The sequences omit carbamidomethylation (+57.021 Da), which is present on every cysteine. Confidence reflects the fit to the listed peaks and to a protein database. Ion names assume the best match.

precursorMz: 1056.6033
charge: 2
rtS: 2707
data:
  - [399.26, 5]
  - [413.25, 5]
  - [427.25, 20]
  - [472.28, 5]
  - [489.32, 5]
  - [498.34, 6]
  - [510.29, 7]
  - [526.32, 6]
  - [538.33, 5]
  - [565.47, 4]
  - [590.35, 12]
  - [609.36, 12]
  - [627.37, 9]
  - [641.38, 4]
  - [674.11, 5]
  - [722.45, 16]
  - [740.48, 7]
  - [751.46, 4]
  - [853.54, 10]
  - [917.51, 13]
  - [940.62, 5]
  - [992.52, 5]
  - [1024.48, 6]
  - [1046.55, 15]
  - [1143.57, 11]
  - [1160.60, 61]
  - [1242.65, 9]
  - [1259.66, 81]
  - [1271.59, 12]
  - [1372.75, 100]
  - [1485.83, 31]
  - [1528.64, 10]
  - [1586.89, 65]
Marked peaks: 590.35 -> y5, 917.51 -> y8, 1046.55 -> y9, 1160.60 -> y10, 1259.66 -> y11, 1372.75 -> y12, 1485.83 -> y13, 1586.89 -> y14, 427.25 -> b4, 526.32 -> b5, 627.37 -> b6, 853.54 -> b8, 472.28 -> y4-NH3, 1143.57 -> y10-NH3, 1242.65 -> y11-NH3, 609.36 -> b6-H2O, 722.45 -> b7-H2O, 399.26 -> a4
Match: ALELVTLLVNENNVTQLTK
Conf.: 0.99
Could also be: none
Formula: C93H162N24O31 | Mass error: +3.9 ppm | Matched intensity: 84% | Cleavages seen: 9 of 18 | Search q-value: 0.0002 | Order not shown by the fragments: A1-L4, N12-V14, T15-K19

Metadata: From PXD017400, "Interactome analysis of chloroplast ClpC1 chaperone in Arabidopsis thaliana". Sample source (organism): Arabidopsis thaliana. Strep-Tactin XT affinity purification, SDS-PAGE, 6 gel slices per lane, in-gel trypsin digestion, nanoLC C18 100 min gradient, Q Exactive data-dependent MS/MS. The sample: material: rosette leaf, StrepTactin affinity eluate. The proteins were cleaved with trypsin. Instrument for these spectra: Q Exactive.